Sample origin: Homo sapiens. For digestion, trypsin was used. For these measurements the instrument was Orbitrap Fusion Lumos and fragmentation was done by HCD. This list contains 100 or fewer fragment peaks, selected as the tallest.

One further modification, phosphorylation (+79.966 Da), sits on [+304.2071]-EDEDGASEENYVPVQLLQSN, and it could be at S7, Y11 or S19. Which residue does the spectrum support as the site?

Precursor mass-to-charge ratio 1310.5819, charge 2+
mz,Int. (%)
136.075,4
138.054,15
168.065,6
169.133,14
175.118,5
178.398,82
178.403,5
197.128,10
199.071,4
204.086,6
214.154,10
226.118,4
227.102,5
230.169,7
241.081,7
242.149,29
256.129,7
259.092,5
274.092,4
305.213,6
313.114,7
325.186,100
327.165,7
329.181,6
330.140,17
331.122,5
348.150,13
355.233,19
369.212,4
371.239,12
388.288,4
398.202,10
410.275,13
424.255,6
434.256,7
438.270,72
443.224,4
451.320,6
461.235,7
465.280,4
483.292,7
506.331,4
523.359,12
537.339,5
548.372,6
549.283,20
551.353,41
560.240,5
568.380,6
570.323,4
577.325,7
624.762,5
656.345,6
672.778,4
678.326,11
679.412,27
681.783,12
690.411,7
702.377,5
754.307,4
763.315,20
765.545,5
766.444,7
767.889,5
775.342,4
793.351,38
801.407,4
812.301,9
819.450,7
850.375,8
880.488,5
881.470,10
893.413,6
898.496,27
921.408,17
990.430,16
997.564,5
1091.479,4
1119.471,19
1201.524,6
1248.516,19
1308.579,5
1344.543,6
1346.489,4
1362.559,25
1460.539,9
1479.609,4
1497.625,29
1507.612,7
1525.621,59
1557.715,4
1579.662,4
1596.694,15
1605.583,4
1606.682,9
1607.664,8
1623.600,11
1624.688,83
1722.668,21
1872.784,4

The answer is S7, corresponding to [+304.2071]-EDEDGAS[+79.9663]EENYVPVQLLQSN. ion(s): b9 at 1346.489 and b10 at 1460.539 | fits: S7 | does not fit: Y11. The ion evidence from y3 at 348.150, y8 at 898.496 and b12 at 1722.668 matches a modified S7 and not a modification on S19.

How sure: 99%
Fragment annotation: 348.150 -> y3; 461.235 -> y4; 702.377 -> y6; 898.496 -> y8; 997.564 -> y9; 434.256 -> b1; 549.283 -> b2; 678.326 -> b3; 793.351 -> b4; 850.375 -> b5; 921.408 -> b6; 1346.489 -> b9; 1460.539 -> b10; 1623.600 -> b11; 1722.668 -> b12; 330.140 -> y3-H2O; 331.122 -> y3-NH3; 443.224 -> y4-H2O; 880.488 -> y8-H2O; 881.470 -> y8-NH3; 775.342 -> b4-H2O; 990.430 -> b7-H3PO4; 1119.471 -> b8-H3PO4; 1248.516 -> b9-H3PO4; 1362.559 -> b10-H3PO4; 1525.621 -> b11-H3PO4; 1605.583 -> b11-H2O; 1624.688 -> b12-H3PO4; 893.413 -> a6; 325.186 -> int PVQ; 329.181 -> int LQS; 355.233 -> int QLL; 424.255 -> int VPVQ; 438.270 -> int PVQL; 483.292 -> int QLLQ; 551.353 -> int PVQLL; 679.412 -> int PVQLLQ; 136.075 -> Imm-Y; 305.213 -> cleaved tag